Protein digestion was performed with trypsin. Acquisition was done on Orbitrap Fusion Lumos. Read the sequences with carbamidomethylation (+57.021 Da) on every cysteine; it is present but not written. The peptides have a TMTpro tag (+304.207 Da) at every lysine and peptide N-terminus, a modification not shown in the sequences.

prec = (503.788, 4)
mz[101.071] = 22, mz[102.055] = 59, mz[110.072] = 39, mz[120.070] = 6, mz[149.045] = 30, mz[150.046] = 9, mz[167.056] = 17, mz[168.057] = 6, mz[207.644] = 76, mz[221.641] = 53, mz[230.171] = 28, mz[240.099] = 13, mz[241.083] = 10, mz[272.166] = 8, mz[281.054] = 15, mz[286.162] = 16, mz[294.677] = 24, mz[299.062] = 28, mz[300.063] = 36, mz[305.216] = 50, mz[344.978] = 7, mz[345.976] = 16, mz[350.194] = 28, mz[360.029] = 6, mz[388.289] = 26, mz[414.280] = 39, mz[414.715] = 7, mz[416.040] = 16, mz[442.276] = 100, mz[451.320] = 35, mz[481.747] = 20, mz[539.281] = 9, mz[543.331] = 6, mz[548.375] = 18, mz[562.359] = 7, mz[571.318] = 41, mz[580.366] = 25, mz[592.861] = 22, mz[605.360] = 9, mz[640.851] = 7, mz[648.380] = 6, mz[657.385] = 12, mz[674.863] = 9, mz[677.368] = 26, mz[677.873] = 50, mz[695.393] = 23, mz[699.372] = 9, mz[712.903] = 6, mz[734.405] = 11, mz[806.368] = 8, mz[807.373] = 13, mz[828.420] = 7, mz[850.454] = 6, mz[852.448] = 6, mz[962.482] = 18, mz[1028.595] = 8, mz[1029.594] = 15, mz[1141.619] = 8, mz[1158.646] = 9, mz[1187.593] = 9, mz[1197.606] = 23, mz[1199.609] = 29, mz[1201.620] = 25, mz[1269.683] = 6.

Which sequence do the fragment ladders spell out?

The precursor ion (m/z 503.788, charge 4+) has a neutral mass of 2011.123 Da.

y series, read from the C-terminus, beginning at water plus a proton (19.018):
y1 451.320: +432.302 = K(+304.21)
y2 580.366: +129.046 = E
y3 695.393: +115.027 = D
Beyond the last y ion, up to the whole peptide (MH+): 1316.74 = a gap that this step does not resolve

b ions read from the N-terminal end; the starting point is a proton (1.007):
b1 442.276: +441.269 = H with the terminal +304.21
b2 571.318: +129.042 = E
b3 699.372: +128.054 = Q
b4 828.420: +129.048 = E

Joining the ladders at b 828.420 and y 695.393: 489.32 = a gap (could be G + K(+304.21), in either order)

From these steps alone: HEQE[489.32 Da]DEK.

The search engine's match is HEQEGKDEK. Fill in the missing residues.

489.32 Da is GK(+304.21), whose residues add up to 489.324.
The peptide's calculated mass is 2011.116 Da.

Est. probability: 0.99
Marked peaks: [(101.071, "imm(Q)"), (102.055, "imm(E)"), (110.072, "imm(H)"), (221.641, "b1^2"), (286.162, "b2^2"), (305.216, "whole tag"), (350.194, "b3^2"), (414.280, "a1"), (414.715, "b4^2"), (442.276, "b1"), (451.320, "y1"), (562.359, "y2-H2O"), (571.318, "b2"), (580.366, "y2"), (592.861, "y5^2"), (605.360, "int. GKD"), (648.380, "y6-H2O^2"), (657.385, "y6^2"), (695.393, "y3"), (699.372, "b3"), (712.903, "y7-NH3^2"), (734.405, "int. EGKD"), (828.420, "b4")]